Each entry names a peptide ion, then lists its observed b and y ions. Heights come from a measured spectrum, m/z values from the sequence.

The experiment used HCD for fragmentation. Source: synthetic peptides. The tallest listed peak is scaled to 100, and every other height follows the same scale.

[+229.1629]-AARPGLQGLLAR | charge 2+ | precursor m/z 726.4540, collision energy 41
175.119 100 y(1)
246.156 11 y(2)
301.207 33 b(1)
359.240 6 y(3)
372.244 19 b(2)
462.285 5 b(7)^2+
462.785 4 y(9)^2+
472.324 3 y(4)
490.796 24 b(8)^2+
528.346 19 b(3)
529.346 11 y(5)
540.835 4 y(10)^2+
547.338 36 b(9)^2+
576.354 5 y(11)^2+
603.880 24 b(10)^2+
639.398 20 b(11)^2+
657.404 6 y(6)
682.420 3 b(5)
795.504 3 b(6)
827.510 7 y(8)
923.562 3 b(7)
924.562 78 y(9)
980.584 12 b(8)
1093.668 10 b(9)
1206.752 13 b(10)

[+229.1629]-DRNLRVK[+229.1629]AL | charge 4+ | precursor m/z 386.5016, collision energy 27
132.102 35 y(1)
203.139 24 y(2)
251.153 35 b(2)^2+
295.514 18 b(5)^3+
308.174 12 b(3)^2+
345.197 41 b(1)
364.716 12 b(4)^2+
400.270 100 y(8)^3+
408.287 18 y(5)^2+
464.829 35 y(6)^2+
471.301 6 b(8)^3+
521.850 41 y(7)^2+
560.397 12 y(3)

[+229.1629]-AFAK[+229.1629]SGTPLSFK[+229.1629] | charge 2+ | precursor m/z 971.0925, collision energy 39
301.207 60 b(1)
376.276 88 y(1)
448.276 48 b(2)
510.816 3 b(6)^2+
519.313 33 b(3)
523.344 45 y(2)
561.340 19 b(7)^2+
610.376 63 y(3)
666.408 14 b(9)^2+
709.924 10 b(10)^2+
711.940 12 y(9)^2+
723.460 7 y(4)
747.458 13 y(10)^2+
783.458 3 b(11)^2+
820.513 100 y(5)
820.992 19 y(11)^2+
876.571 47 b(4)
921.561 9 y(6)
963.603 26 b(5)
978.582 20 y(7)
1020.624 23 b(6)
1065.614 29 y(8)
1121.672 41 b(7)
1331.809 8 b(9)
1418.841 9 b(10)
1422.872 6 y(9)
1493.909 6 y(10)
1565.909 3 b(11)
1640.978 3 y(11)

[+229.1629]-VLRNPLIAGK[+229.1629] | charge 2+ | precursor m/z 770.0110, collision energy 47
329.239 100 b(1)
376.276 22 y(1)
433.297 22 y(2)
442.323 40 b(2)
504.334 28 y(3)
549.353 6 y(8)^2+
598.424 21 b(3)
617.418 11 y(4)
712.467 12 b(4)
730.502 4 y(5)
809.519 3 b(5)
827.555 12 y(6)
922.604 3 b(6)
941.598 3 y(7)

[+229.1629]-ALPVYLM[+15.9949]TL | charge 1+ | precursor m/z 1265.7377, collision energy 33
301.207 47 b(1)
380.185 2 y(3)
414.291 100 b(2)
511.344 12 b(3)
610.413 50 b(4)
656.332 1 y(5)
773.476 50 b(5)
852.454 6 y(7)
886.560 34 b(6)
965.538 2 y(8)
1033.595 5 b(7)
1134.643 2 b(8)

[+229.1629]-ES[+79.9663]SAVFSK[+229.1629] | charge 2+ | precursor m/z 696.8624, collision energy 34
359.213 93 b(1)
376.276 81 y(1)
463.308 74 y(2)
526.211 17 b(2)
610.376 100 y(3)
613.243 6 b(3)
684.280 18 b(4)
709.445 51 y(4)
780.482 33 y(5)
783.349 25 b(5)
867.514 66 y(6)
930.417 7 b(6)
1034.512 5 y(7)

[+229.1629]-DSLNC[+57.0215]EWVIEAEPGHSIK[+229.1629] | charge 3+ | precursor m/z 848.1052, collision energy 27
376.276 25 y(1)
434.266 100 y(6)^2+
576.392 25 y(3)
867.525 100 y(6)
948.429 25 b(6)

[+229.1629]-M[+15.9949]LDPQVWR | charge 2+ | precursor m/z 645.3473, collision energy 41
175.119 22 y(1)
361.198 4 y(2)
377.206 2 b(1)
460.267 2 y(3)
588.325 1 y(4)
605.317 6 b(3)
685.378 100 y(5)
702.369 3 b(4)
800.405 1 y(6)
830.428 2 b(5)
913.489 2 y(7)

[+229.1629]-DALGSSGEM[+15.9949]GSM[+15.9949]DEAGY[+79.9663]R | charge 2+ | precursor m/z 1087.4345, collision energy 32
175.119 29 y(1)
345.197 96 b(1)
416.234 67 b(2)
475.170 23 y(3)
529.318 84 b(3)
546.207 51 y(4)
586.340 32 b(4)
673.372 26 b(5)
675.250 100 y(5)
760.404 18 b(6)
790.277 20 y(6)
817.425 13 b(7)
946.468 47 b(8)
1081.366 12 y(9)
1499.619 16 b(13)